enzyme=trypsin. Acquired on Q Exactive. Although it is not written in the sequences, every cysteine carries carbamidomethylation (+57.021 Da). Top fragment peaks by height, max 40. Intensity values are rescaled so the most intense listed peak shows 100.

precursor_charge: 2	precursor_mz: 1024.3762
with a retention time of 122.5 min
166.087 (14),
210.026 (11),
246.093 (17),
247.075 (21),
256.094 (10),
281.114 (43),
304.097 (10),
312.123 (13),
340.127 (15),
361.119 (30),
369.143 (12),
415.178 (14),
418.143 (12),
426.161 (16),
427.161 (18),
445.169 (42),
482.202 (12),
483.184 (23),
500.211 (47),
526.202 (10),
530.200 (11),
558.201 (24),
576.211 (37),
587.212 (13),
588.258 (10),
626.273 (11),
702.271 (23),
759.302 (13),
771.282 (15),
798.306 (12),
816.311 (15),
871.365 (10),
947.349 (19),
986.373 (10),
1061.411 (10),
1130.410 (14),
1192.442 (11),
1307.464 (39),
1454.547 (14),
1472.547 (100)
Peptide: DSAGGGMPGGMGGGGMGGMGGMDF
P(correct): 90%
Modified residues: none
Elemental formula: C79H122N24O30S5
Calculated mass: 2046.7362 Da
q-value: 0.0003
Observed mass: 2046.738 Da
Residues whose order the peaks leave open: D1-G6, P8-M11, G12-M16, G17-M19, G20-M22
Peak annotations:
- 166.087: y1
- 281.114: y2
- 526.202: y5
- 771.282: y8
- 1130.410: y13
- 1472.547: y17
- 445.169: b6
- 576.211: b7
- 1454.547: y17-18
- 256.094: b3-18
- 427.161: b6-18
- 558.201: b7-18
- 246.093: int GGM
- 247.075: int MD
- 304.097: int GMD
- 361.119: int GGMD